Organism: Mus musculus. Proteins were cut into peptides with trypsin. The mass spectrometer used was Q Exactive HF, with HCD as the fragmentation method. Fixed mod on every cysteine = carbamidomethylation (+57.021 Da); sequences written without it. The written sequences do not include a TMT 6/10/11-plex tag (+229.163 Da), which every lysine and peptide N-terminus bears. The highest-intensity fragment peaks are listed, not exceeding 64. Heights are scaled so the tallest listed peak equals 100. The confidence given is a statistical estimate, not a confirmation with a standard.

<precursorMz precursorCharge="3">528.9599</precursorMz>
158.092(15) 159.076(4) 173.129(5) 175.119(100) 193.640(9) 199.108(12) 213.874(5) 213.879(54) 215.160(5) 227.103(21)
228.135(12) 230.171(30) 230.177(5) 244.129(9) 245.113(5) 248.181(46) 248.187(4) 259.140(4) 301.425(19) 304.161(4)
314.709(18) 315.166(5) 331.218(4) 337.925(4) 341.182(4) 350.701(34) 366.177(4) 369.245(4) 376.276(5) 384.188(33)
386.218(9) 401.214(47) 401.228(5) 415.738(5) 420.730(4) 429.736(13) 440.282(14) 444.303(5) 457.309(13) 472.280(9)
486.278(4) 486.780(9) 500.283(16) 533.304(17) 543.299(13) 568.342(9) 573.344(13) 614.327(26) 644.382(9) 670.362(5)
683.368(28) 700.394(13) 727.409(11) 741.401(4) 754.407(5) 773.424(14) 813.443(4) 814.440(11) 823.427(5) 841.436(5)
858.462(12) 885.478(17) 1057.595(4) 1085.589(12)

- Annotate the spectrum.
  175.119,y1 +R
304.161,y2 +E
401.214,y3 +P
500.283,y4 +V
614.327,y5 +N
727.409,y6 +L
814.440,y7 +S
885.478,y8 +A
193.640,b1^2+ +R
457.309,b2 +A
700.394,b4 +QD
350.701,b4^2+
386.218,b5^2+ +A
858.462,b6 +S
429.736,b6^2+
486.278,b7^2+ +L
1085.589,b8 +N
543.299,b8^2+
158.092,y1-17
384.188,y3-17
440.282,b2-17
568.342,b3-17
683.368,b4-17
754.407,b5-17
841.436,b6-17
420.730,b6-18^2+
1057.595,a8
159.076,int. AS
199.108,int. PE-28
227.103,int. PE
228.135,int. LN
315.166,int. SLN
230.171,tag ion

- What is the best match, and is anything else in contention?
  RAQDASLNVPER, probability 99%
Further peaks fit a co-eluting peptide: TIEAEAAHGTVTR [z=3] - b2 444.303, y5 533.304, b3 573.344, b4 644.382, y6 670.362, y7 741.401, b5 773.424